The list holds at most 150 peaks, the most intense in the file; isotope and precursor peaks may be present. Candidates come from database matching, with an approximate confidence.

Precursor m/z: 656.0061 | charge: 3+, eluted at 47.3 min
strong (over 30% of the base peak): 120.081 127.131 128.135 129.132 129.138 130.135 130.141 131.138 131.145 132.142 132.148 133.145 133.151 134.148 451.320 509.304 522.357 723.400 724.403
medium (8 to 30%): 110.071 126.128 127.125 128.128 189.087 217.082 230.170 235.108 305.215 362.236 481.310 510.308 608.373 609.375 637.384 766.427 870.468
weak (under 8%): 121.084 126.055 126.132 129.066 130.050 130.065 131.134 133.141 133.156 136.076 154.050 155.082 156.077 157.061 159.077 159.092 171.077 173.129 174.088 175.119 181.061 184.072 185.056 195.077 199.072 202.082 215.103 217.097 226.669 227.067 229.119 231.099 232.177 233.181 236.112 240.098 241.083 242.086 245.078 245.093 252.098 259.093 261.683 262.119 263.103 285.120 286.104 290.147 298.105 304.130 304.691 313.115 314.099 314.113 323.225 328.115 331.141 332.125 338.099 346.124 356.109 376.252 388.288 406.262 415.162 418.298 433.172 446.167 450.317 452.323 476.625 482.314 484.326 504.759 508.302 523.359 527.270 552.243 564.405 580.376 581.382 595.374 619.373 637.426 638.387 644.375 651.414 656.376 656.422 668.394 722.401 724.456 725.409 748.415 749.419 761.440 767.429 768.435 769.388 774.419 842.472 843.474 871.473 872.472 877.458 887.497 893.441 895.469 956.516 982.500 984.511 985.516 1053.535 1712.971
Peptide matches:
* (tmtpro)-GFVDFNSEEDAK(tmtpro) (prob. 99%)
PTMs: a TMTpro tag on the N-terminus and a TMTpro tag on K12 | Molecular formula: C75[13C]14H134N16[15N]4O29 | Intensity explained: 89% | From protein: Nucleolin (NCL, P19338) | Position in protein: 613-624 | Taxon: Homo sapiens | Neutral mass: 1964.996 Da | Order taken from the database: none
Interpreted peaks: F immonium = 120.081 | F immonium iso1 = 121.084 | reporter ion = 126.128 | reporter ion = 126.132 | reporter ion = 127.125 | reporter ion = 127.131 | reporter ion = 128.128 | reporter ion = 128.135 | reporter ion = 129.132 | reporter ion = 129.138 | reporter ion = 130.135 | reporter ion = 130.141 | reporter ion = 131.134 | reporter ion = 131.138 | reporter ion = 131.145 | reporter ion = 132.142 | reporter ion = 132.148 | reporter ion = 133.141 | reporter ion = 133.145 | reporter ion = 133.151 | reporter ion = 133.156 | reporter ion = 134.148 | int(NS-28) = 174.088 | int(NS-18) = 184.072 | int(SE-28) = 189.087 | int(SE-18) = 199.072 | int(NS) = 202.082 | int(VD) = 215.103 | int(SE) = 217.082 | int(ED-18) = 227.067 | int(EE-28) = 231.099 | int(DF-28) = 235.108 | int(DF-28) iso1 = 236.112 | int(EE-18) = 241.083 | int(EE-18) iso1 = 242.086 | int(ED) = 245.078 | int(EE) = 259.093 | y2^2+ = 261.683 | int(FN) = 262.119 | int(DF) = 263.103 | intact tag = 305.215 | int(SEE-18) = 328.115 | int(SEE) = 346.124 | b1 = 362.236 | y1 = 451.320 | y1 iso1 = 452.323 | a2 = 481.310 | a2 iso1 = 482.314 | b2 = 509.304 | b2 iso1 = 510.308 | y2 = 522.357 | y2 iso1 = 523.359 | a3 = 580.376 | a3 iso1 = 581.382 | b3 = 608.373 | b3 iso1 = 609.375 | y3-18 = 619.373 | y3 = 637.384 | y3 iso1 = 638.387 | b4 = 723.400 | b4 iso1 = 724.403 | b4 iso2 = 725.409 | y4-18 = 748.415 | y4-18 iso1 = 749.419 | y4 = 766.427 | y4 iso1 = 767.429 | y4 iso2 = 768.435 | a5 = 842.472 | a5 iso1 = 843.474 | b5 = 870.468 | b5 iso1 = 871.473 | b5 iso2 = 872.472 | y5-18 = 877.458 | y5 = 895.469 | a6 = 956.516 | y6 = 982.500 | b6 = 984.511 | b6 iso1 = 985.516 | b7-18 = 1053.535

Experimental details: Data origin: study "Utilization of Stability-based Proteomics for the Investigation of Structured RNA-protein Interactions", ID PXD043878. This sample is of Homo sapiens origin. Sample details: strain: LNCaP; material: nuclear lysate. Enzyme used for proteolysis: trypsin. Fragmentation was carried out by HCD, with Orbitrap Exploris 480 as the instrument.